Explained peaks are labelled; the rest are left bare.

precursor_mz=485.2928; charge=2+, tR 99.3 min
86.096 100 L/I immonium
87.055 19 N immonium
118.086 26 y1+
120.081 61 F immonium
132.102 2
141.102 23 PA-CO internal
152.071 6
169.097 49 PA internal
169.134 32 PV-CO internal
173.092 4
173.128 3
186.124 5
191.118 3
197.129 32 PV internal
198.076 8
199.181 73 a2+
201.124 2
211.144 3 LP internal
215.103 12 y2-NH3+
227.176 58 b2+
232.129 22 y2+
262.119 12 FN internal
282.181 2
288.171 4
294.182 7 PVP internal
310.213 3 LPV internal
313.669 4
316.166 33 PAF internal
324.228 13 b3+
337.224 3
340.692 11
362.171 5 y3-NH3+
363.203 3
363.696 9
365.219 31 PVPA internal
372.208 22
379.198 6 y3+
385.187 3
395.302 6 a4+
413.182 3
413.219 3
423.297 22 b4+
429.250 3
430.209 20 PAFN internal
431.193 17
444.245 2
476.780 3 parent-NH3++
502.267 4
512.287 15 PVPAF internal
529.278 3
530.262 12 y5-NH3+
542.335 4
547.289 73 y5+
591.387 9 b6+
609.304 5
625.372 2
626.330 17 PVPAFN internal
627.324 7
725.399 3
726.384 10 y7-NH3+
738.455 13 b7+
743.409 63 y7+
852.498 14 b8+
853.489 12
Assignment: ILPVPAFNV
Estimated confidence: 99%
Modifications: none
Chemical formula: C48H76N10O11
Precursor mass error: +1.6 ppm
Intensity explained: 85%
Bond coverage: 6 of 8
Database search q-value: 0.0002

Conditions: The sample originates from Homo sapiens. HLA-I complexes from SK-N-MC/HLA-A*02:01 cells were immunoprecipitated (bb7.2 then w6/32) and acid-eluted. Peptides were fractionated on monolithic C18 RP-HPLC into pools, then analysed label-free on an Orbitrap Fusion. The sample: run type: fraction series; strain: SK-N-MC expressing HLA-A*02:01; material: cells; health: Ewing sarcoma; treatment: interferon gamma; dose: 100 IU/mL; time: 24 h; extract: HLA class I peptides (bb7.2 immunoprecipitation); fraction: 1. There was no protease digestion in this experiment. Fragmentation was carried out by HCD, with Orbitrap Fusion as the instrument.